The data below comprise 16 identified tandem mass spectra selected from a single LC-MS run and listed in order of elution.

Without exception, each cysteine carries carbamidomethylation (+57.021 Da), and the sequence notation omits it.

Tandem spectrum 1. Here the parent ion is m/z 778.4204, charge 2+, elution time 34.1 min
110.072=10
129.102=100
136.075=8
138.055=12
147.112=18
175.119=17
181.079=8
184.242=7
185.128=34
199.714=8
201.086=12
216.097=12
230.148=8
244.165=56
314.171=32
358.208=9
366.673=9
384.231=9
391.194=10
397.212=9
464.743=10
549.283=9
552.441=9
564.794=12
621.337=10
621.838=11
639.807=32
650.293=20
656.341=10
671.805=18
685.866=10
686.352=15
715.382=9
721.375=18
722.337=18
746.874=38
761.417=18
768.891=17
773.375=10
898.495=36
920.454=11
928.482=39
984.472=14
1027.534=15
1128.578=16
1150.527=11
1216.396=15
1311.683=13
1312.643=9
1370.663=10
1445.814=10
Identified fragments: y_1 = 147.112, y_2 = 244.165, y_3 = 358.208, y_6 = 761.417, y_7 = 898.495, y_8 = 1027.534, y_9 = 1128.578, y_9^2 = 564.794, y_10^2 = 621.337, y_11^2 = 685.866, y_12^2 = 721.375, b_2 = 185.128, b_3 = 314.171, b_11 = 1311.683, b_11^2 = 656.341, y_1-18 = 129.102, imm. H = 110.072, y_10^2 13C = 621.838
Call: IAELTEHFKQNPK as its M+1 isotope (99%)
Order taken from the database: F8-Q10

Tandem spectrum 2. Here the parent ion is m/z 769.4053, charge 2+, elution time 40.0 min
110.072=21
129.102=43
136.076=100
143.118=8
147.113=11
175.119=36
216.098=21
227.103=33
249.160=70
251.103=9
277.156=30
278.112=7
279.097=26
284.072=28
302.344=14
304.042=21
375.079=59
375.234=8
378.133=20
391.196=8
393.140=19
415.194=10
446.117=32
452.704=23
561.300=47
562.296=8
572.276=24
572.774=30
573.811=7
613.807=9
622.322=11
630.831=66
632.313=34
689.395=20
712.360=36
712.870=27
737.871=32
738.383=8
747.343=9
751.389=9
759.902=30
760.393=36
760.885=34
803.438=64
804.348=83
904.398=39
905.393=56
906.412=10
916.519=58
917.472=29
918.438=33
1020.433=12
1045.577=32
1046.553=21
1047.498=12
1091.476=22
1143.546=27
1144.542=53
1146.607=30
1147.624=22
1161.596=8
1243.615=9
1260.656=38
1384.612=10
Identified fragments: y_1 = 175.119, y_3 = 375.234, y_5 = 561.300, y_6 = 689.395, y_7 = 803.438, y_8 = 916.519, y_9 = 1045.577, y_10 = 1146.607, y_10^2 = 573.811, y_11 = 1260.656, y_11^2 = 630.831, y_12^2 = 712.360, b_2 = 277.156, b_3 = 391.196, y_11-17 = 1243.615, y_11-17^2 = 622.322, a_2 = 249.160, precursor-18^2 = 759.902, precursor-17^2 = 760.393, internal NT = 216.098, internal YN = 278.112, imm. Y = 136.076
Call: LYNTEINKGESIR as its M+1 isotope (99%)
Order taken from the database: G9-E10, S11-I12

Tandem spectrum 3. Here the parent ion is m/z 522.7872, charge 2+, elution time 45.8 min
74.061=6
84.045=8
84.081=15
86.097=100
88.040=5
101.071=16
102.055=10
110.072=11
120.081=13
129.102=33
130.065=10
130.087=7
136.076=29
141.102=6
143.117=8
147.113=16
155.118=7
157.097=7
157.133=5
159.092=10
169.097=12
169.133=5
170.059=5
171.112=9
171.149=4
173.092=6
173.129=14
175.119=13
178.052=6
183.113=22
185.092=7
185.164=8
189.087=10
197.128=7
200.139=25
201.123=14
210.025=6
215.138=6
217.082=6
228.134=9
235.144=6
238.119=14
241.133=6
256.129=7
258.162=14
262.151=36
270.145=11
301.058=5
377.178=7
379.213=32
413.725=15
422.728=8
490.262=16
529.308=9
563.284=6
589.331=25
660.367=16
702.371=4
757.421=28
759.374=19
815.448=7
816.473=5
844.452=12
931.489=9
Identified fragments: y_1 = 175.119, y_2 = 262.151, y_3 = 377.178, y_4 = 490.262, y_5 = 589.331, y_6 = 660.367, y_7 = 757.421, y_7^2 = 379.213, y_8 = 844.452, y_8^2 = 422.728, y_9 = 931.489, b_2 = 201.123, y_8-18^2 = 413.725, b_2-18 = 183.113, b_3-18 = 270.145, a_2 = 173.129, internal PA-28 = 141.102, internal AV-28 = 143.117, internal SP-28 = 157.097, internal PA = 169.097, internal AV = 171.112, internal SP = 185.092, internal SPA-18 = 238.119, internal SPA = 256.129, imm. L/I = 86.097
Call: LSSPAVIN(+0.98)SR (99%)
Precursor mass error: -1.2 ppm
Order taken from the database: none

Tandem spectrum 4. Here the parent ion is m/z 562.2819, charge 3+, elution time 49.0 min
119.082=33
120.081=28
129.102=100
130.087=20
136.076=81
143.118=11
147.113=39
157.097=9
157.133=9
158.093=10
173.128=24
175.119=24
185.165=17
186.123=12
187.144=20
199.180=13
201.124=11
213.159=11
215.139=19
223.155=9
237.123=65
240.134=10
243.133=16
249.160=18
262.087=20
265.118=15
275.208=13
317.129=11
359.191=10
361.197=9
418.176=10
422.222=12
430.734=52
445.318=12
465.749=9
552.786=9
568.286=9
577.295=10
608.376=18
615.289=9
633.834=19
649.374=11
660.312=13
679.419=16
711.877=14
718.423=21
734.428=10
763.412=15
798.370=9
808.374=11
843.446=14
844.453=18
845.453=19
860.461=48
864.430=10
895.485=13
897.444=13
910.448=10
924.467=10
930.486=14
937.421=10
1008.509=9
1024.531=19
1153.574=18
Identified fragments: y_1 = 147.113, y_2 = 275.208, y_4 = 445.318, y_5 = 608.376, y_6 = 679.419, y_8 = 895.485, y_9 = 1024.531, y_10 = 1153.574, y_10^2 = 577.295, y_11^2 = 633.834, y_13^2 = 711.877, b_2 = 262.087, b_4 = 418.176, b_6 = 660.312, y_1-18 = 129.102, y_1-17 = 130.087, y_10-18^2 = 568.286, internal CGV = 317.129, imm. Y = 136.076
Call: TCGVIEEDTAYGIKK as its M+1 isotope (99%)
Order taken from the database: T1-C2, G3-V4, D8-T9, G12-I13

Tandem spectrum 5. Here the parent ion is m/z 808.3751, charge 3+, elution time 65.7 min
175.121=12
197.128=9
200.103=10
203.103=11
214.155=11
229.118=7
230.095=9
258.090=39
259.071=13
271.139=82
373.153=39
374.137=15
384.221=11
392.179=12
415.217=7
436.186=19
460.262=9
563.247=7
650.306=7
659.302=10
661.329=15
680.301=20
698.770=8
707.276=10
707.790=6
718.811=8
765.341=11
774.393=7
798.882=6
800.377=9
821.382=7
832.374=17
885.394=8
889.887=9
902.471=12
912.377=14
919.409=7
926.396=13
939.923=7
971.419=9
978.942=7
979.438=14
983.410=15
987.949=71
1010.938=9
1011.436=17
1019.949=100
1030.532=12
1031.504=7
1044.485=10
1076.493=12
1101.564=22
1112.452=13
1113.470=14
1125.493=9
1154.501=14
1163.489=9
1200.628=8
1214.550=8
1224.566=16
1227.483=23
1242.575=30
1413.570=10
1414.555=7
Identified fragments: y_1 = 175.121, y_3 = 460.262, y_6 = 885.394, y_11^2 = 718.811, y_13^2 = 832.374, y_14^2 = 889.887, y_15^2 = 971.419, y_16^2 = 1019.949, y_17^2 = 1076.493, b_3 = 271.139, b_4 = 384.221, y_6-64 = 821.382, y_13-64^2 = 800.377, y_16-64^2 = 987.949, y_16-18^2 = 1010.938, y_16-17^2 = 1011.436, y_17-64^2 = 1044.485, internal IDY = 392.179
Call: AAQLPYDVQHADIDYM(+15.99)DERR as its M+1 isotope (90%)
Order taken from the database: A1-Q3, V8-Q9, H10-D14, Y15-D17, E18-R19

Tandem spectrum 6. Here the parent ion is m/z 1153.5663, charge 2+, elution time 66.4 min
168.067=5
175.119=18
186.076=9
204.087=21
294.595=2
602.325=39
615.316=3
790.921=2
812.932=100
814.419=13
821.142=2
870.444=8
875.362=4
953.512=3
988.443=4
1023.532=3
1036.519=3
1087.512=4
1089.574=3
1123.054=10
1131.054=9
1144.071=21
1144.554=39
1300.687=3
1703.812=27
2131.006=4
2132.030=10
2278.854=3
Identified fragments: y_1 = 175.119, y_5 = 602.325, y_7 = 814.419, y_14^2 = 812.932, y_15^2 = 870.444, b_8 = 875.362, b_9 = 988.443, b_10 = 1087.512, b_15 = 1703.812, b_19 = 2131.006, y_11-17 = 1300.687, precursor-18^2 = 1144.071, precursor-17^2 = 1144.554
Call: AYTTEDGHIVTFRPDLNAER as its M+1 isotope (90%)
Order taken from the database: A1-E5, G7-H8, T11-R13, P14-D15, L16-E19

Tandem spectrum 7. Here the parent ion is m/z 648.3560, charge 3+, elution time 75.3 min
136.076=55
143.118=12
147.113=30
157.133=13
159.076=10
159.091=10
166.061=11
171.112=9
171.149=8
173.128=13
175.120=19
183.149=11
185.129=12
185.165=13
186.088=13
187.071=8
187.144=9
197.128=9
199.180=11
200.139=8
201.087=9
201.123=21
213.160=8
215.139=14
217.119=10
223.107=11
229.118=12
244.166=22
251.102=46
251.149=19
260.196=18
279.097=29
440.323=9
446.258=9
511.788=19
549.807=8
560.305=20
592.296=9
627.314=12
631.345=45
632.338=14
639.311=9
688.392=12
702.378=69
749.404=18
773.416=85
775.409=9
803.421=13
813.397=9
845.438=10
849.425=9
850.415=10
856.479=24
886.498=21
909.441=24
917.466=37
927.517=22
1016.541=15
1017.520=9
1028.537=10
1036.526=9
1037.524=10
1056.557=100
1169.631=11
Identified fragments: y_1 = 147.113, y_2 = 260.196, y_4 = 446.258, y_5 = 560.305, y_6 = 631.345, y_7 = 702.378, y_8 = 773.416, y_9 = 886.498, b_4 = 440.323, b_8 = 856.479, b_9 = 927.517, b_10 = 1056.557, b_11 = 1169.631, y_12-18^2 = 592.296, b_16-18^2 = 775.409, internal IA-28 = 157.133, internal AD-28 = 159.076, internal IA = 185.129, internal IV-28 = 185.165, internal AN = 186.088, internal AD = 187.071, internal AE = 201.087, internal VE-28 = 201.123, internal IV = 213.160, internal VE = 229.118
Call: KIVVETADAEIAAANADIK as its M+1 isotope (99%)
Order taken from the database: K1-V4, E5-D8, A16-D17

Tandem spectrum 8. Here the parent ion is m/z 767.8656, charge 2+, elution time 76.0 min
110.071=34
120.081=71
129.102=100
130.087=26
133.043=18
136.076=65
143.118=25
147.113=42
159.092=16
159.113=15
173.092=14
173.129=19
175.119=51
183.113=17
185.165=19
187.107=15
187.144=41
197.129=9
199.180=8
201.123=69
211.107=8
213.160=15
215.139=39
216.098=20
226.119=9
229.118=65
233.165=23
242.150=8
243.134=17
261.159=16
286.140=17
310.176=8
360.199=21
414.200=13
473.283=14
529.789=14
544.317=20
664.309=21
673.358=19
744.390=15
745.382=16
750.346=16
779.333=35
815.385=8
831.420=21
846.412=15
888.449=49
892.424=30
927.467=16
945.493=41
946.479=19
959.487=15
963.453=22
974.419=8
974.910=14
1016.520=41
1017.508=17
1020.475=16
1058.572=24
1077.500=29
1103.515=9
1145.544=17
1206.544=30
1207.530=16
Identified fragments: y_1 = 175.119, y_5 = 664.309, y_6 = 779.333, y_7 = 892.424, y_8 = 963.453, y_9 = 1077.500, y_10 = 1206.544, b_2 = 229.118, b_2-18 = 211.107, b_3-18 = 310.176, a_2 = 201.123, internal VENA = 414.200, imm. C(cam) = 133.043
Call: EVVENALDSCLER as its M+1 isotope (99%)
Order taken from the database: E1-V2, S9-E12

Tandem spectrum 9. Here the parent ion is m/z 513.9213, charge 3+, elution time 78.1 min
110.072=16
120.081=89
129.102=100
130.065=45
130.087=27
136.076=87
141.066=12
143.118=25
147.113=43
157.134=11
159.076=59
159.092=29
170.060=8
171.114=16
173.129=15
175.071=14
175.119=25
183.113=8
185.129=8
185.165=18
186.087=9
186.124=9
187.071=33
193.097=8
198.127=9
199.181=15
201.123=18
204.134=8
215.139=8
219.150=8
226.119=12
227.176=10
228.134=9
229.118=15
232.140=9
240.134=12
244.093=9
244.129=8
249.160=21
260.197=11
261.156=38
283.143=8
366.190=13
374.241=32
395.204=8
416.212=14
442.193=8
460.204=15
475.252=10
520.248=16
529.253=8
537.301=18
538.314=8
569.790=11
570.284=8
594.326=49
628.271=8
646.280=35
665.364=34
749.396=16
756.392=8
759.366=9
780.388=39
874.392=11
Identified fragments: y_1 = 147.113, y_2 = 261.156, y_3 = 374.241, y_4 = 537.301, y_5 = 594.326, y_6 = 665.364, y_7 = 780.388, b_4 = 460.204, b_5 = 646.280, b_6 = 759.366, b_7 = 874.392, y_1-18 = 129.102, y_1-17 = 130.087, y_2-17 = 244.129, b_4-18 = 442.193, b_5-18 = 628.271, a_2 = 175.071, internal DAG = 244.093, imm. Y = 136.076, imm. W = 159.092
Call: DSKEWLDAGYLNK as its M+1 isotope (99%)
Order taken from the database: D1-E4

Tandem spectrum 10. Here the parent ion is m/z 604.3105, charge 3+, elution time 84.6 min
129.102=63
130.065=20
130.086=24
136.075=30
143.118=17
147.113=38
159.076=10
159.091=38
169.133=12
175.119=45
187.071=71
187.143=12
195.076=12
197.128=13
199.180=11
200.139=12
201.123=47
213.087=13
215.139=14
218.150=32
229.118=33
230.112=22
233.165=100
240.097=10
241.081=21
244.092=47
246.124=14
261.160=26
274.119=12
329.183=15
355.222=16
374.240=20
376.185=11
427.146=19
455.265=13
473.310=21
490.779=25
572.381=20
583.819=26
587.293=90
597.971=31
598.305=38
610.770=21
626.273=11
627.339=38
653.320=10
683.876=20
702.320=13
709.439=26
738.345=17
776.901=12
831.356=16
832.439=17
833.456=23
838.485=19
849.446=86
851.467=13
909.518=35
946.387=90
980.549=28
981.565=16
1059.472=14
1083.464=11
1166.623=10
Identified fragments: y_1 = 147.113, y_2 = 218.150, y_4 = 374.240, y_5 = 473.310, y_6 = 572.381, y_7 = 709.439, y_7^2 = 355.222, y_8 = 838.485, y_9 = 909.518, y_9^2 = 455.265, y_10 = 980.549, y_10^2 = 490.779, y_11 = 1166.623, y_11^2 = 583.819, y_12^2 = 627.339, y_13^2 = 683.876, y_15^2 = 776.901, y_1-18 = 129.102, y_1-17 = 130.086, y_2-18 = 200.139, y_2-17 = 201.123, y_16-18^2 = 832.439, b_2-18 = 240.097, b_2-17 = 241.081, b_4-17 = 427.146, b_6-18 = 626.273, b_10-18 = 1083.464, b_11-18^2 = 610.770, b_14-18^2 = 738.345, a_2 = 230.112, precursor-18^3 = 597.971, precursor-17^3 = 598.305, internal EG-28 = 159.076, internal EG = 187.071, internal SW-28 = 246.124, internal SW = 274.119, imm. W = 159.091
Call: QEGELSWAAEHVVGVAK as its M+1 isotope (99%)
Order taken from the database: Q1-E2, G3-E4, G14-V15

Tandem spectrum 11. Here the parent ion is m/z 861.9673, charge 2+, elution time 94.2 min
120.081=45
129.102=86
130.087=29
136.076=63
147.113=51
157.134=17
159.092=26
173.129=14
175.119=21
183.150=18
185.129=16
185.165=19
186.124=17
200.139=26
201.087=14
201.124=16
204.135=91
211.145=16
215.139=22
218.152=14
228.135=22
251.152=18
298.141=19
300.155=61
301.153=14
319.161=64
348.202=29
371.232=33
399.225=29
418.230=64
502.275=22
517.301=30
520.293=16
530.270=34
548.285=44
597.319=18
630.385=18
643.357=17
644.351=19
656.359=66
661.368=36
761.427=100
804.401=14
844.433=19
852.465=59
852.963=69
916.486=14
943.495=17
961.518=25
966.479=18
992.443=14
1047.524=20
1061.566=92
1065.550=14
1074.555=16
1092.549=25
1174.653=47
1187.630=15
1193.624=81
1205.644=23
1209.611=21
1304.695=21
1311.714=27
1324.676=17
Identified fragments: y_1 = 147.113, y_2 = 204.135, y_3 = 319.161, y_4 = 418.230, y_5 = 517.301, y_6 = 630.385, y_7 = 761.427, y_10 = 1061.566, y_11 = 1174.653, y_12 = 1311.714, y_12^2 = 656.359, b_2 = 201.087, b_3 = 298.141, b_5 = 548.285, b_6 = 661.368, b_9 = 961.518, b_10 = 1092.549, b_11 = 1205.644, b_12 = 1304.695, y_1-18 = 129.102, y_1-17 = 130.087, y_2-18 = 186.124, y_3-18 = 301.153, b_5-18 = 530.270, b_6-18 = 643.357, b_8-18 = 844.433, b_9-18 = 943.495, b_10-18 = 1074.555, b_11-18 = 1187.630, b_12-17^2 = 644.351, precursor-18^2 = 852.465, precursor-17^2 = 852.963, internal IS-28 = 173.129, internal PL-28 = 183.150, internal IS = 201.124, internal PL = 211.145, internal LH = 251.152, internal PLH = 348.202
Call: EAPLHISNVMLVVDGK as its M+1 isotope (99%)
Order taken from the database: E1-A2, S7-V9

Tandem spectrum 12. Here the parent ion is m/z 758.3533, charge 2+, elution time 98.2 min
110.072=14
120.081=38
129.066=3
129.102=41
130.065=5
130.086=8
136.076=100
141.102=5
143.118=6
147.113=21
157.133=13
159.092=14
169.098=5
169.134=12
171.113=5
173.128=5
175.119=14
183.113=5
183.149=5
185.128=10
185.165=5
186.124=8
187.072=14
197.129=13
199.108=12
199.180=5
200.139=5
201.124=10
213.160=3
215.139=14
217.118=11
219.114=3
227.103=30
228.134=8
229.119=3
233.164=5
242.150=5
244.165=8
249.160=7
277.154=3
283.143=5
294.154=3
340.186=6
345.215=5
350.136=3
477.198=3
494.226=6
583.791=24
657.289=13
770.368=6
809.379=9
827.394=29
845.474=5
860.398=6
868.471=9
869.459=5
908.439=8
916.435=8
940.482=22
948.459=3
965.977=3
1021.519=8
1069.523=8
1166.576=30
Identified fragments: y_1 = 147.113, y_3 = 494.226, y_4 = 657.289, y_5 = 770.368, y_6 = 827.394, y_7 = 940.482, y_8 = 1069.523, y_9 = 1166.576, y_9^2 = 583.791, b_2 = 187.072, b_3 = 350.136, y_1-18 = 129.102, y_1-17 = 130.086, y_3-17 = 477.198, y_6-18 = 809.379, internal IG-28 = 143.118, internal IG = 171.113, internal PE-28 = 199.108, internal PE = 227.103, internal LY-28 = 249.160, internal LY = 277.154, internal PEI = 340.186, imm. Y = 136.076, imm. W = 159.092
Call: EGYPEIGLYW(+31.99)EK (90%)
Precursor mass error: -0.6 ppm
Order taken from the database: E1-G2, W10-E11

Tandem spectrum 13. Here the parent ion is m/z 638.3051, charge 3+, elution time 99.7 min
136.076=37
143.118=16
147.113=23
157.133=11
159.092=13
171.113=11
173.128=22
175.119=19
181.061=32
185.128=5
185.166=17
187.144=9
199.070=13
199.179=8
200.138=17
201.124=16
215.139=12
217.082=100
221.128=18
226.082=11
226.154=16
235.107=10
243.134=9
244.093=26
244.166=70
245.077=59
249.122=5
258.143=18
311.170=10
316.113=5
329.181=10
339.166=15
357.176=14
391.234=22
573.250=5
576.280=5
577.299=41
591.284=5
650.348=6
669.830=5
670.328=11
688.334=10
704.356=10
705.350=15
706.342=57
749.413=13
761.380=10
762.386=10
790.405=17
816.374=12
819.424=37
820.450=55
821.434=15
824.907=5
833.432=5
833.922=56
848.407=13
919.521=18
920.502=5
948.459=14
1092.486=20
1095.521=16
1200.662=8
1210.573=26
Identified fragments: y_1 = 147.113, y_2 = 244.166, y_3 = 391.234, y_5 = 577.299, y_6 = 706.342, y_7 = 819.424, y_8 = 948.459, y_10 = 1210.573, y_11^2 = 669.830, y_12^2 = 705.350, y_14^2 = 790.405, y_15^2 = 833.922, b_2 = 245.077, b_6 = 573.250, b_8 = 816.374, b_10 = 1092.486, y_2-18 = 226.154, y_6-18 = 688.334, y_15-18^2 = 824.907, a_2 = 217.082, internal GL-28 = 143.118, internal LA-28 = 157.133, internal GL = 171.113, internal LA = 185.128, internal AK = 200.138, internal EI-28 = 215.139, internal EI = 243.134, internal SGL = 258.143, internal EGE = 316.113, internal SGLA = 329.181, y_11^2 13C = 670.328
Call: DESGLAKDFEIEGEFPK as its M+2 isotope (99%)
Order taken from the database: D1-E2, G4-L5, G13-E14

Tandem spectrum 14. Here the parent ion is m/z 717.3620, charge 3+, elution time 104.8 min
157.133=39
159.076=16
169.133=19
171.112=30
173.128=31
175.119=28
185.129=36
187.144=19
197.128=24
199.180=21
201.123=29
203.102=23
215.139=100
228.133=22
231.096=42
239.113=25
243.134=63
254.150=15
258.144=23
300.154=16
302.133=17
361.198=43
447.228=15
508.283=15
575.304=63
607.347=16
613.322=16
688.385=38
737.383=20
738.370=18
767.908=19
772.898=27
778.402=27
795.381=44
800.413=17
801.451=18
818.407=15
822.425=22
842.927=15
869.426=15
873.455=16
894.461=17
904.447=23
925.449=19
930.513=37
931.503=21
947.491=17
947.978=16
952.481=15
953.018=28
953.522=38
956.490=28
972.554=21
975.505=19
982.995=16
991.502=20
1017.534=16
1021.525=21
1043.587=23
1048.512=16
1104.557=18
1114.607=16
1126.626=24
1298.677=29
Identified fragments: y_3 = 447.228, y_4 = 575.304, y_5 = 738.370, y_6 = 795.381, y_7 = 894.461, y_8 = 991.502, y_9 = 1048.512, b_2 = 231.096, b_3 = 302.133, b_6 = 613.322, a_2 = 203.102
Call: TEAPTLFQVNGPVGYQNWK as its M+1 isotope (85%) / TEAPTLFQVN(+0.98)GPVGYQNWK (15%)
The extra dalton could be deamidation or an isotope peak.
Order taken from the database: T1-E2, P4-L6, F7-N10, N17-K19

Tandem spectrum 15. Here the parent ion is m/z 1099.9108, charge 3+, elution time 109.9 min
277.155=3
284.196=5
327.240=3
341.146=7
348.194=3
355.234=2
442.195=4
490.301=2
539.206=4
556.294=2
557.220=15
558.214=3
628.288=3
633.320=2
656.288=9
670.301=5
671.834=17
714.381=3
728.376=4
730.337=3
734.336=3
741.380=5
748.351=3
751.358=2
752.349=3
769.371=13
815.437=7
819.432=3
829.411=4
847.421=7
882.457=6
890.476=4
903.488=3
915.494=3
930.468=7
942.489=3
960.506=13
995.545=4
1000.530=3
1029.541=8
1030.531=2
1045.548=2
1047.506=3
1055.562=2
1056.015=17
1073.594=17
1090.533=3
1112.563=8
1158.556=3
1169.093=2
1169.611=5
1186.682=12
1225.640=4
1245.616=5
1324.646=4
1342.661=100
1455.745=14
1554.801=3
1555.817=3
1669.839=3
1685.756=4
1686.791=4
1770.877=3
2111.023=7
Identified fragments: y_6 = 714.381, y_7 = 815.437, y_8 = 930.468, y_9 = 1029.541, y_10 = 1158.556, y_11 = 1245.616, y_12 = 1342.661, y_12^2 = 671.834, y_13 = 1455.745, y_13^2 = 728.376, y_14 = 1554.801, y_15 = 1669.839, y_16 = 1770.877, y_19 = 2111.023, y_19^2 = 1056.015, y_20^2 = 1112.563, y_21^2 = 1169.093, y_22^2 = 1225.640, b_3 = 284.196, b_4 = 355.234, b_6 = 633.320, b_7 = 748.351, b_8 = 847.421, b_9 = 960.506, b_10 = 1073.594, b_11 = 1186.682, y_12-18 = 1324.646, y_19-17^2 = 1047.506, b_7-18 = 730.337, b_8-18 = 829.411, b_9-18 = 942.489, b_10-18 = 1055.562, a_4 = 327.240, internal PNE = 341.146, internal LAY = 348.194, internal PNET = 442.195, internal PNETD = 557.220, internal PNETDV = 656.288, y_14 13C = 1555.817
Call: LGLAYDDVLLLPNETDVIPSEVDTSTHLTR as its M+1 isotope (90%)
Order taken from the database: L1-L3, Y5-D6, P12-E14, S25-R30

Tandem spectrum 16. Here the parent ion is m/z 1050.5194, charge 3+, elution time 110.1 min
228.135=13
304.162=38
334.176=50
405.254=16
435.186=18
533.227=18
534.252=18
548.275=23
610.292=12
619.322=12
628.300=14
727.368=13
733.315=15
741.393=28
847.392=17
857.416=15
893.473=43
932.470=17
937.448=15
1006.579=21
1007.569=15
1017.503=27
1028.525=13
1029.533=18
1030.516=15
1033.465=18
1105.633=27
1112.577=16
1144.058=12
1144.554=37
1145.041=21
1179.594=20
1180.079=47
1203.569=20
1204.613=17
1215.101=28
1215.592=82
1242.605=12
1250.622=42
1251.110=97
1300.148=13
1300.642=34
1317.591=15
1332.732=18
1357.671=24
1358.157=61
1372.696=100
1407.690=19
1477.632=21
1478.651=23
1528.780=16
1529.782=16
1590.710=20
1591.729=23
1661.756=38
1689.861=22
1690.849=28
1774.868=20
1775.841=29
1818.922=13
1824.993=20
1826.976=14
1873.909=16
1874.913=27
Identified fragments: y_2 = 304.162, y_4 = 533.227, y_7 = 847.392, y_9 = 1017.503, y_11 = 1203.569, y_12 = 1317.591, y_13 = 1477.632, y_14 = 1590.710, y_15 = 1661.756, y_16 = 1774.868, y_17 = 1873.909, y_17^2 = 937.448, y_19^2 = 1029.533, y_21^2 = 1144.554, y_22^2 = 1180.079, y_23^2 = 1215.592, y_24^2 = 1251.110, y_25^2 = 1300.642, y_26^2 = 1358.157, y_27^2 = 1407.690, b_3 = 334.176, b_5 = 548.275, b_25^2 = 1250.622, y_24-17^2 = 1242.605, y_17 13C = 1874.913
Call: IGYVDVAAAN(+0.98)DAIVIALCNGEGIAKDNDER as its M+2 isotope (85%)
Order taken from the database: I1-Y3, N10-D11, A12-I13, G20-E21, G22-I23, A24-K25, N27-D28, E29-R30

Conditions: The digestion used trypsin.